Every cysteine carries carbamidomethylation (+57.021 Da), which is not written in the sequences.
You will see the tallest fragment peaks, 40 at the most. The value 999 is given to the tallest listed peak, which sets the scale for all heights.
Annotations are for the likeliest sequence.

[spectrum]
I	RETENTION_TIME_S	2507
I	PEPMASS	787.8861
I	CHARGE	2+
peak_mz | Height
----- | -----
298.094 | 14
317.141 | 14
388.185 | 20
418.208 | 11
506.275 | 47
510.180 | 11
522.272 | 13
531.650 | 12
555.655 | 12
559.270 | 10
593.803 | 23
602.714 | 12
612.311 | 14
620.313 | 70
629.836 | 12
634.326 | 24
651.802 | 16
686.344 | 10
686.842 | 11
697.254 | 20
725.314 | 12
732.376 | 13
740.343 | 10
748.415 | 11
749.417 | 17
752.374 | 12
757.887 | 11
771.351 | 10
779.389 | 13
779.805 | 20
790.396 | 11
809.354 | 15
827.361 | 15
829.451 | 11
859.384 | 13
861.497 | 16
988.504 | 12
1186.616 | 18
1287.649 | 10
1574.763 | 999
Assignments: 506.275 y4, 510.180 b5, 620.313 y5, 634.326 y11^2+, 748.415 y6, 809.354 b8-18, 827.361 b8, 861.497 y7, 1574.763 precursor
Rank 1: SGYSDGFIKNPAYR
Match confidence: fairly confident, 90%
Elemental formula: C71H103N19O22; Calculated mass: 1573.7525 Da; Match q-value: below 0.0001; Protein: Peptide methionine sulfoxide reductase MsrA (msrA, A0A1M5UZM1); Position in protein: 53-66; Protein's organism: Flavobacterium johnsoniae; Order not fixed by the main ion series: S1-Y3, S4-D5, G6-F7, P11-R14
Likely co-fragmented peptide: TTNAPTSDALALENR, 2+, precursor 787.40. Ions: 388.185 b4, 418.208 y3, 859.384 b9, 988.504 y9, 1186.616 y11

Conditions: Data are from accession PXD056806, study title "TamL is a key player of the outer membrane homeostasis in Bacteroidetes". The biological material was derived from Flavobacterium johnsoniae. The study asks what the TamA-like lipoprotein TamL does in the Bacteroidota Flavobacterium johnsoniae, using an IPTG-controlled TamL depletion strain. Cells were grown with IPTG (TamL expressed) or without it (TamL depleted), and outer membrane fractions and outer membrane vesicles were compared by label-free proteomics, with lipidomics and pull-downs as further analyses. Recorded for this sample: medium: CYE medium. Digestion: trypsin. Data were collected on timsTOF Pro.